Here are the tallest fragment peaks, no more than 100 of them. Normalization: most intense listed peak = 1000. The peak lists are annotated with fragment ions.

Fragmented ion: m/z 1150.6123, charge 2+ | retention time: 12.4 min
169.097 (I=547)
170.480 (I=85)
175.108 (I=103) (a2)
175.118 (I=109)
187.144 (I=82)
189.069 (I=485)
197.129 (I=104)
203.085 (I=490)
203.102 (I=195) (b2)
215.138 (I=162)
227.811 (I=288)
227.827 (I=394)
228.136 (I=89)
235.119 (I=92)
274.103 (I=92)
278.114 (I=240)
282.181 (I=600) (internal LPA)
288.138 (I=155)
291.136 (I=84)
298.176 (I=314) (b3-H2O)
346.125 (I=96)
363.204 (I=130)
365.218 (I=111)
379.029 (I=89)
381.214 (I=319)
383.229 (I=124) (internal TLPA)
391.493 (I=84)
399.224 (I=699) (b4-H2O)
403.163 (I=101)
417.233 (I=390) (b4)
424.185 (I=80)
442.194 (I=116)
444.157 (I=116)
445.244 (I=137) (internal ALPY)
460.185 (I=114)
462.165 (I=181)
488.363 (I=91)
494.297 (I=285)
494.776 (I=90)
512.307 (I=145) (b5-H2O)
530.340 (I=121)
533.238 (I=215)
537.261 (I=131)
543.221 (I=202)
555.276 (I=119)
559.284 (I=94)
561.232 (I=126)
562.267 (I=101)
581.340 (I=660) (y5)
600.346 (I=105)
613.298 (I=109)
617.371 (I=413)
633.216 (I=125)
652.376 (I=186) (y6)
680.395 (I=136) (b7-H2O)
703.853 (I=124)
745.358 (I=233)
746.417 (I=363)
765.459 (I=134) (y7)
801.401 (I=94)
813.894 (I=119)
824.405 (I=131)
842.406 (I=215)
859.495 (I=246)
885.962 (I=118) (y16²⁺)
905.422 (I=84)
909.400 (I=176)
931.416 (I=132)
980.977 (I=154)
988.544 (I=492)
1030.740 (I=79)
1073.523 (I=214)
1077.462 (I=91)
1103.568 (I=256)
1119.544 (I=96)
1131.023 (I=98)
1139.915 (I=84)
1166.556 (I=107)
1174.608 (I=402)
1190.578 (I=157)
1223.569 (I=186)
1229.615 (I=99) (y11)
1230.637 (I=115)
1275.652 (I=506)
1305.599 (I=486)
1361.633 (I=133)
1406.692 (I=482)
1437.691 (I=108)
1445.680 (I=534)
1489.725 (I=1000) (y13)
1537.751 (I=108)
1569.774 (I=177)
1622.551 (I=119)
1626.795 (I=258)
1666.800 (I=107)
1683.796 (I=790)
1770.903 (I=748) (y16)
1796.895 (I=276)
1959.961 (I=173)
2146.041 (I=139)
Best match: TTITLPALPYGYEDLAPHISK, highly likely
Molecular formula: C107H166N24O32 | Matched intensity: 26% | Bond coverage: 8 of 20 | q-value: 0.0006 | Neutral mass: 2299.210 Da | Order not fixed by the main ion series: I3-T4, P6-L8, P9-Y10, G11-D14, P17-K21

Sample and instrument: The enzyme used for digestion was trypsin. Tandem mass spectra were obtained on Orbitrap Exploris 240.